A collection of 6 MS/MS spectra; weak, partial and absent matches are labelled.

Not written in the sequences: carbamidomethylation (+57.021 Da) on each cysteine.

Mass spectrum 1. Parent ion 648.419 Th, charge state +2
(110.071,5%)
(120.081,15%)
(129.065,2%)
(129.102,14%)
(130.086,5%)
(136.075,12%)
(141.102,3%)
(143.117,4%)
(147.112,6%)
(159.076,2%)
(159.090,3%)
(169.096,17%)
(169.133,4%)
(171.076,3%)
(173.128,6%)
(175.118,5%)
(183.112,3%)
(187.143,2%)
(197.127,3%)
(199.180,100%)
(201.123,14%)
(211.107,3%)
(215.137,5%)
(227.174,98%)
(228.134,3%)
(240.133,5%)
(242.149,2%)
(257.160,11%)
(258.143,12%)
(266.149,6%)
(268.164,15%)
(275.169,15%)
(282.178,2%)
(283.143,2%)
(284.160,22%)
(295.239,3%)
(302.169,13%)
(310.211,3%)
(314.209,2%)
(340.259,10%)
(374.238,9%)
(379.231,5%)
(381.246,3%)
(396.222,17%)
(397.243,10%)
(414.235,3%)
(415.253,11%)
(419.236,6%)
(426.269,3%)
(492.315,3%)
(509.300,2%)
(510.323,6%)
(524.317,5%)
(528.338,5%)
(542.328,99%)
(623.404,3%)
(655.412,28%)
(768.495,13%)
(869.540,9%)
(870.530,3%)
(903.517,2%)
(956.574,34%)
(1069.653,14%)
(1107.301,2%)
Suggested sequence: not identified
Neutral mass: 1294.823 Da

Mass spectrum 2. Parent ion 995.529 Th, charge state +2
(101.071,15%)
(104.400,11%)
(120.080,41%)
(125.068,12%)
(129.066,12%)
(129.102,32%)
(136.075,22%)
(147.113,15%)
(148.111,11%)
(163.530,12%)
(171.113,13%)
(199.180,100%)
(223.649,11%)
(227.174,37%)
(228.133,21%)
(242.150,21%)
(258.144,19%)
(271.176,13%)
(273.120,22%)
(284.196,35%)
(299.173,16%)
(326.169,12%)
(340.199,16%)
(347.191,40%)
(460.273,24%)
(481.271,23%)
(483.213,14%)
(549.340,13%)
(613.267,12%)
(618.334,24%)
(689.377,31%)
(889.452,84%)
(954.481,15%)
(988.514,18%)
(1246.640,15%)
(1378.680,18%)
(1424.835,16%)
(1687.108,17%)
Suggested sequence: unidentified
Neutral mass: 1989.043 Da

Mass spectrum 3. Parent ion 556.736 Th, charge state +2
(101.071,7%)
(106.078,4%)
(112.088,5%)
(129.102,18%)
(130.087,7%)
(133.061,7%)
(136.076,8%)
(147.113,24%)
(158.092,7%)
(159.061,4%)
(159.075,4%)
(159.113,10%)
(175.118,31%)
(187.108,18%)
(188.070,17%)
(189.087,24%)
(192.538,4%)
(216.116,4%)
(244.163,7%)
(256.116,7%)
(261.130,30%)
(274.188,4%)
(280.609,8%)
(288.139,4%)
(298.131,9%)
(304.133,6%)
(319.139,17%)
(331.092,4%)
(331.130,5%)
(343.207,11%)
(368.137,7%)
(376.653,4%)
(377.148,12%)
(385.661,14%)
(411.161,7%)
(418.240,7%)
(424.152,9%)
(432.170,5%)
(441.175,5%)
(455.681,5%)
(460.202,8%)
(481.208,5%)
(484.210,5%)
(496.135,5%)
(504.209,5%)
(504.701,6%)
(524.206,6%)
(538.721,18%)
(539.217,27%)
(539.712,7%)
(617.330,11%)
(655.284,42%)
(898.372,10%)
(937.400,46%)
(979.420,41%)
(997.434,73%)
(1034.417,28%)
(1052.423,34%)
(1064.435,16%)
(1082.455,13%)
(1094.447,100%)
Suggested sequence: no peptide assigned
Neutral mass: 1111.457 Da

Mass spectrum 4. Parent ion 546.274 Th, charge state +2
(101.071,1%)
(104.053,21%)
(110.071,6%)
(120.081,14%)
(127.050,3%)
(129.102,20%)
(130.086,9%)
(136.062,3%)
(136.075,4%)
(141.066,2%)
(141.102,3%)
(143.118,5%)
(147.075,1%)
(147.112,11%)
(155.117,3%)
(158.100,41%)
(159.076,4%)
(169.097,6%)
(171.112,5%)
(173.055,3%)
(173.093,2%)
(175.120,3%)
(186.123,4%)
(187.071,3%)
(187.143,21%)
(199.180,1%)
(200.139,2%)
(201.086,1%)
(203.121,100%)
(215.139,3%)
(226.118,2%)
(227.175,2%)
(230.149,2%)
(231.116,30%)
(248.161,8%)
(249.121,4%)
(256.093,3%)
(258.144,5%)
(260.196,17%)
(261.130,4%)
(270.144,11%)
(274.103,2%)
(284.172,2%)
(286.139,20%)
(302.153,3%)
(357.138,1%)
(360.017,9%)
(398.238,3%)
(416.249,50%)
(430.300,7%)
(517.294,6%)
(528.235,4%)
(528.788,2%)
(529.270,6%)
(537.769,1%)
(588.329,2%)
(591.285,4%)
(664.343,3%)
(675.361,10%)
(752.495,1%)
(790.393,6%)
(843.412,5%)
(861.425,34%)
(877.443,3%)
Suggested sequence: no peptide assigned
Neutral mass: 1090.533 Da

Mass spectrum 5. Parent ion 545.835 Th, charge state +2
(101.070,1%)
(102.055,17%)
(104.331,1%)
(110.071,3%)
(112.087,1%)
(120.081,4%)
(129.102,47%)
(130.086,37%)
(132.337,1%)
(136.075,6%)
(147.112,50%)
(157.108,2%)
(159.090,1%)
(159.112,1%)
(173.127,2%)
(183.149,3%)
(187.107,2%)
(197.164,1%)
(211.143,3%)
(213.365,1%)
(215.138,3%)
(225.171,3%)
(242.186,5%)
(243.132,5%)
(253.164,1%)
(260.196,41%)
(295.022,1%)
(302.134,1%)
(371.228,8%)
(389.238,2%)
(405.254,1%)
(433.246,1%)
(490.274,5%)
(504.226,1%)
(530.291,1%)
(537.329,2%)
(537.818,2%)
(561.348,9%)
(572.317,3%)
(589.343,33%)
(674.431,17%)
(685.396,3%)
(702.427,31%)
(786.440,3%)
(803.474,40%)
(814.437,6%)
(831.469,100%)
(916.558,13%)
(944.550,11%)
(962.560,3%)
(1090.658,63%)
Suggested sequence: RLYGVLELK
Chance of being right: 0.85
Competing matches: -
Monoisotopic mass: 1089.6546 Da
Backbone bonds with an ion: 5 of 8
Neutral mass: 1089.655 Da
Labelled peaks: immonium E (102.055), immonium R-NH3 (112.087), y_1-H2O (129.102), y_1-NH3 (130.086), immonium Y (136.075), y_1 (147.112), LE-CO internal (215.138), y_2-H2O (242.186), LE internal (243.132), b_2-NH3 (253.164), y_2 (260.196), y_3-H2O (371.228), y_3 (389.238), b_4 (490.274), a_5 (561.348), b_5-NH3 (572.317), b_5 (589.343), a_6 (674.431), b_6-NH3 (685.396), b_6 (702.427), a_7 (803.474), b_7-NH3 (814.437), b_7 (831.469), a_8 (916.558), b_8 (944.550), p (1090.658)

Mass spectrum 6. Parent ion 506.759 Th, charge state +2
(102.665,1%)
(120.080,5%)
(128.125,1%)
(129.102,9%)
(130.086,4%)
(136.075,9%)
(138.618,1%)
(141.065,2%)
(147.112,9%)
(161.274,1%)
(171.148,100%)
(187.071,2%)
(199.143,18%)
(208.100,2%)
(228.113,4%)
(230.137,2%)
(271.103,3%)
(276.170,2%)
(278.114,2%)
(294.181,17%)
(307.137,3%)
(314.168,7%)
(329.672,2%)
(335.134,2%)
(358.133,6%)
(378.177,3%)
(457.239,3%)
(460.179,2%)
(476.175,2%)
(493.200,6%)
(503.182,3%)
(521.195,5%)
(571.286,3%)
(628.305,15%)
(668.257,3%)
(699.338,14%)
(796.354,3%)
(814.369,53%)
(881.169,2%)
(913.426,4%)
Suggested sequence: AEIQNYFK
Chance of being right: 0.90
Competing matches: -
Monoisotopic mass: 1011.5025 Da
Backbone bonds with an ion: 5 of 7
Neutral mass: 1011.503 Da
Labelled peaks: immonium F (120.080), y_1-H2O (129.102), y_1-NH3 (130.086), immonium Y (136.075), y_1 (147.112), y_2-H2O (276.170), y_2 (294.181), b_3 (314.168), y_3 (457.239), y_4 (571.286), y_5 (699.338)

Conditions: The sample was sourced from Saccharomycopsis capsularis. The sample was digested using trypsin. Spectrometer: Q Exactive. Fragment m/z values are singly charged equivalents where a charge could be assigned, and as recorded otherwise.